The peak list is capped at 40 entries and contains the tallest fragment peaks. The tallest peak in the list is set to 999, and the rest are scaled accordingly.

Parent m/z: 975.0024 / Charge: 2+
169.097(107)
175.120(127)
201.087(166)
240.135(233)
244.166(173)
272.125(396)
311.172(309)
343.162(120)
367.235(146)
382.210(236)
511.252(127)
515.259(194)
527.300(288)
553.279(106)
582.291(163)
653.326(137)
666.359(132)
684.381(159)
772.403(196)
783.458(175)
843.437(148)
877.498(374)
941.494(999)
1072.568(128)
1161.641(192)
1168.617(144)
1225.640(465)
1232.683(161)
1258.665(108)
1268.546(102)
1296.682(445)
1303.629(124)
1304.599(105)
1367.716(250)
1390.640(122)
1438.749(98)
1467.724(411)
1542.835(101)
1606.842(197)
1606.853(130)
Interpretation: AEAAPAAAAGGGIPGM[+15.9949]LPWPK (prob. 0.98)
Mods: oxidation on M16
Precursor mass error: +1.3 ppm
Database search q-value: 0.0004
Fragment ions: 169.097 (int AP), 201.087 (b(2)), 240.135 (int AAP), 244.166 (y(2)), 272.125 (b(3)), 311.172 (int AAPA), 343.162 (b(4)), 382.210 (int PAAAA), 511.252 (b(6)), 527.300 (y(4)), 582.291 (b(7)), 653.326 (b(8)), 877.498 (y(8)-CH4SO), 941.494 (y(8)), 1161.641 (y(12)-CH4SO), 1168.617 (y(11)), 1225.640 (y(12)), 1232.683 (y(13)-CH4SO), 1296.682 (y(13)), 1367.716 (y(14)), 1438.749 (y(15)), 1606.842 (y(17))

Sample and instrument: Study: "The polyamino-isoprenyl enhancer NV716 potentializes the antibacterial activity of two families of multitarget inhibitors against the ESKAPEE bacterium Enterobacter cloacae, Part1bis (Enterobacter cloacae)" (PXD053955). The sample was sourced from Enterobacter cloacae. Experimental condition: strain: ATCC 23355; material: cell lysate; extract: streptavidin enrichment of click-labelled proteins. The protein sample was treated with trypsin for digestion. Measured on Q Exactive Plus. Where isotope peaks gave a fragment's charge, it was converted to its singly charged m/z.